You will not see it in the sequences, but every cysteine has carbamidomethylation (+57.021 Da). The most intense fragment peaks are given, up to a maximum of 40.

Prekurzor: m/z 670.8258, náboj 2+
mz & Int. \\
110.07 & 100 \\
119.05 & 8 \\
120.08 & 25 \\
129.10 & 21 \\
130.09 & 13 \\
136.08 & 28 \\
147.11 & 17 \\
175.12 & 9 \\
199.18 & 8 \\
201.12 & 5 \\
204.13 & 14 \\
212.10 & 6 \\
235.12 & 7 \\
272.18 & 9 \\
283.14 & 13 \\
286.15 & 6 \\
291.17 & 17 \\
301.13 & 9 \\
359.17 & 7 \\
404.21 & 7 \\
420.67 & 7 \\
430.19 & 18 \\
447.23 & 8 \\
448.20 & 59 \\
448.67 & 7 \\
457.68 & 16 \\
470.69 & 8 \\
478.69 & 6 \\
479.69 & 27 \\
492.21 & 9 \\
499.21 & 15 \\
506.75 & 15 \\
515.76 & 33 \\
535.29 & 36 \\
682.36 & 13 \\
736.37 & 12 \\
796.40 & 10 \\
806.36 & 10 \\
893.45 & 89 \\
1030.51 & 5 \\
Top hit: FYHPNFPFSGK
Conf.: firm
Other candidates: nothing close
Mods: none
Elemental formula: C67H85N15O15
Bonds covered: 8 of 10
Species: Homo sapiens
Neutral mass: 1339.637 Da
Order not shown by the fragments: F1-Y2, P7-F8
Peak annotations: 110.07 = imm(H); 120.08 = imm(F); 129.10 = y1-H2O; 130.09 = y1-NH3; 136.08 = imm(Y); 147.11 = y1; 204.13 = y2; 212.10 = internal-PN; 235.12 = internal-HP; 283.14 = a2; 291.17 = y3; 301.13 = internal-YH; 359.17 = internal-PNF; 430.19 = b3-H2O; 447.23 = y8++; 448.20 = b3; 506.75 = y9-H2O++; 515.76 = y9++; 535.29 = y5; 682.36 = y6; 796.40 = y7; 806.36 = b6; 893.45 = y8; 1030.51 = y9

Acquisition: Origin (species): Homo sapiens. Sample details: material: saliva; clinical group: healthy; fraction: 6. These are HCD spectra.